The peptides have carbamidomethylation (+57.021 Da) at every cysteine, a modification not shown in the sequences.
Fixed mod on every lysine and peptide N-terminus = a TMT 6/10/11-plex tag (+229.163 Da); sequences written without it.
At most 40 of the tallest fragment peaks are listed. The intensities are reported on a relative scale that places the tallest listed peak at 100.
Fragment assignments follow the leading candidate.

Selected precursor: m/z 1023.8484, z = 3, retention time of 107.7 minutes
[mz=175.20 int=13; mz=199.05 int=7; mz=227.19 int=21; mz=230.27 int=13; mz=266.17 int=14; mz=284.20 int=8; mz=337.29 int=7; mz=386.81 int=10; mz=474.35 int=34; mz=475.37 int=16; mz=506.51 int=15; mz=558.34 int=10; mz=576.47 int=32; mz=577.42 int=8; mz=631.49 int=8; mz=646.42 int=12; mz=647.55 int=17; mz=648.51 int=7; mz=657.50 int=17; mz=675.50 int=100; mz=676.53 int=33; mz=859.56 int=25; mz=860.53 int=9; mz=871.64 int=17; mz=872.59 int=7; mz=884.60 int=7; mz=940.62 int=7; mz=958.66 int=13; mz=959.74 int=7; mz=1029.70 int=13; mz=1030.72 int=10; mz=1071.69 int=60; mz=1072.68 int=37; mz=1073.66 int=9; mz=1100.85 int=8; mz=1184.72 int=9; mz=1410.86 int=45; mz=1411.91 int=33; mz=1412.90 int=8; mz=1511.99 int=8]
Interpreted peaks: 175.20 y1 +R | 474.35 y3 +WL | 646.42 y5 +GD | 859.56 y7 +NV | 1071.69 y9 +PD | 1184.72 y10 +I | 1410.86 y12 +PE | 1511.99 y13 +T | 576.47 b4 | 675.50 b5 +V | 386.81 b6++ +P | 871.64 b7 +V | 958.66 b8 +S | 1029.70 b9 +A | 1100.85 b10 +A | 558.34 b4-H2O | 940.62 b8-H2O | 647.55 a5 | 657.50 b5-H2O or y11++ | 577.42 b4 M+1 | 676.53 b5 M+1 | 860.53 y7 M+1 | 872.59 b7 M+1 | 959.74 b8 M+1 | 1030.72 b9 M+1 | 1072.68 y9 M+1 | 1411.91 y12 M+1
Candidate: ASSTVPVSAAGSANETPEIPDNVGDWLR
Estimated probability: 99%
Elemental formula: C129[13C]4H210N35[15N]O47 | Error: -0.6 ppm | Cleavages seen: 15 of 27 | Protein's organism: Homo sapiens | Neutral mass: 3068.523 Da | Stretches of unproven order: A1-T4, G11-E15, P17-E18, P20-D21, N22-V23, G24-D25, W26-L27

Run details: Derived from Homo sapiens. Protease: trypsin. Spectra were acquired by HCD fragmentation; the instrument was Orbitrap Fusion. Fragment masses are of low resolution, good to about 0.5 m/z.